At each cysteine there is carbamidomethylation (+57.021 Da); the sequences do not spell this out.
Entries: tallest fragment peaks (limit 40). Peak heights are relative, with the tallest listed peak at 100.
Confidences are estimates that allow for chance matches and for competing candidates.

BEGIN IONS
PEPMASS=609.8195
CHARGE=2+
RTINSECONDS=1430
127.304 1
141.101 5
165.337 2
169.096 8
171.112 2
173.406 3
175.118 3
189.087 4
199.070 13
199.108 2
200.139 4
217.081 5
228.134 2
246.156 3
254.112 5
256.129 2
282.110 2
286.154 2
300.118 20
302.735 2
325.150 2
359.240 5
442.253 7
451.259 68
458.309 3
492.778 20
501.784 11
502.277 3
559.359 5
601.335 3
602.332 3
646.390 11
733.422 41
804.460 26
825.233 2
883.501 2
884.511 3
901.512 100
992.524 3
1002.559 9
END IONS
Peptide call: DTTPASSTVLAR (prob. 99%)
Mods: none | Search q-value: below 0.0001 | Taxon: Ferrimicrobium acidiphilum | Measured neutral mass: 1217.624 Da | Order taken from the database: D1-T2
Fragment matches:
y9	901.512
y9++	451.259
y7	733.422
y8	804.460
b3-H2O	300.118
y10-H2O++	492.778
b2-H2O	199.070
y10++	501.784
y6	646.390
y10	1002.559
internal PA	169.096
y9-H2O++	442.253
y5	559.359
b2	217.081
internal PA-CO	141.101
y3	359.240
a2	189.087
y4	458.309
y1	175.118
y2	246.156
y9-H2O	883.501
internal PAS	256.129
internal TP	199.108
internal TP-CO	171.112

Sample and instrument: Sample: Ferrimicrobium acidiphilum DSM 19497. Recorded for this sample: strain: DSM 19497; material: cells. The digestion used trypsin. Data were collected with HCD fragmentation on Orbitrap Fusion.